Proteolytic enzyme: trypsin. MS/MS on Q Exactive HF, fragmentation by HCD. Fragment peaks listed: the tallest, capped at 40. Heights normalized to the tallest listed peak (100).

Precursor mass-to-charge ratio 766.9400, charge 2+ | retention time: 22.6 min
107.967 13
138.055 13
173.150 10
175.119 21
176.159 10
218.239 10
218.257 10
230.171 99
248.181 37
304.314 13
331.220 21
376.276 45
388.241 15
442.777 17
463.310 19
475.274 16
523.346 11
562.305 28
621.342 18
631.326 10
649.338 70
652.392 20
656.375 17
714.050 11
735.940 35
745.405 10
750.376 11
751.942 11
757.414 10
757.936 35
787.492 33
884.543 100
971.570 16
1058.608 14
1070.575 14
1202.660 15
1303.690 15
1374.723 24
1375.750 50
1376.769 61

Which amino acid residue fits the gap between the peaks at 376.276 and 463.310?
A residue mass of 87.032, that of serine (S), matches the observed gap of 87.034.

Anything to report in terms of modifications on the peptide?
Yes, this peptide carries a TMT 6/10/11-plex tag on the N-terminus and a TMT 6/10/11-plex tag on K12.

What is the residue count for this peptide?
Residues: 12.

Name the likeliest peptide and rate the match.
(+229.16)-TGSSSPPGGLSK(+229.16)
Assignment confidence: confident

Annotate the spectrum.
y1 (376.276), y2 (463.310), y6 (787.492), y7 (884.543), y7++ (442.777), y8 (971.570), y9 (1058.608), y11 (1202.660), b1 (331.220), b2 (388.241), b3 (475.274), b4 (562.305), b5 (649.338), b10 (1070.575), b5-H2O (631.326), a5 (621.342), precursor-H2O++ (757.936), whole tag (230.171)

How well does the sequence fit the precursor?
The theoretical value, m/z 766.9379, yields a relative error of +2.8 ppm.

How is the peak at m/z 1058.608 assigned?
The signal at m/z 1058.608 corresponds to y9, namely the last 9 residues (SSPPGGLSK), charge 1+.

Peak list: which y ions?
y1, y2, y6, y7, y8, y9 and y11.